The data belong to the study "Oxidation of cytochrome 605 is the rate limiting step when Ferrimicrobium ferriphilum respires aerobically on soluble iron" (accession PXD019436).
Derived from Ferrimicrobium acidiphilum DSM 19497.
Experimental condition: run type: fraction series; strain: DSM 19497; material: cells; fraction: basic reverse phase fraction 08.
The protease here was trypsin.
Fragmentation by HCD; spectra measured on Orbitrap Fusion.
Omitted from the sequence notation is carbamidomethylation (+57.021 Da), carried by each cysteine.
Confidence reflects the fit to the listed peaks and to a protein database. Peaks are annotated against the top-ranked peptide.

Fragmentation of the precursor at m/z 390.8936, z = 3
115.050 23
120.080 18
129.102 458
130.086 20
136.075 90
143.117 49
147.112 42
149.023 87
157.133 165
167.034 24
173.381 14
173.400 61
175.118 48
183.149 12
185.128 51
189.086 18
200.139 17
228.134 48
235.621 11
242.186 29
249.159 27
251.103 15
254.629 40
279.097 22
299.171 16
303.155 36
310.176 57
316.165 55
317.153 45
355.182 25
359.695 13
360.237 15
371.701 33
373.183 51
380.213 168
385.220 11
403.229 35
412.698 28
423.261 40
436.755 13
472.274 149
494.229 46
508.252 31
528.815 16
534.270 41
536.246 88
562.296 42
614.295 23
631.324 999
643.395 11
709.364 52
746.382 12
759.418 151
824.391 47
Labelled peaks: {"b2": 115.050, "IA-28 internal": 157.133, "y1": 175.118, "IA internal": 185.128, "a3": 200.139, "b3": 228.134, "IK internal": 242.186, "b4": 299.171, "y5^2": 316.165, "y6-17^2": 371.701, "y6^2": 380.213, "precursor-17^3": 385.220, "y3": 403.229, "y7^2": 436.755, "y8^2": 472.274, "y9^2": 528.815, "y4": 534.270, "y5-17": 614.295, "y5": 631.324, "y6": 759.418}
ID: GGIAIKPMVER (high, 99%)
Share of listed intensity explained: 56%
Backbone bonds with an ion: 8 of 10
From protein: NADPH-dependent 7-cyano-7-deazaguanine reductase (queF, A0A0D8FRC6)
Residues: 143-153
Protein's organism: Ferrimicrobium acidiphilum
Order taken from the database: V9-E10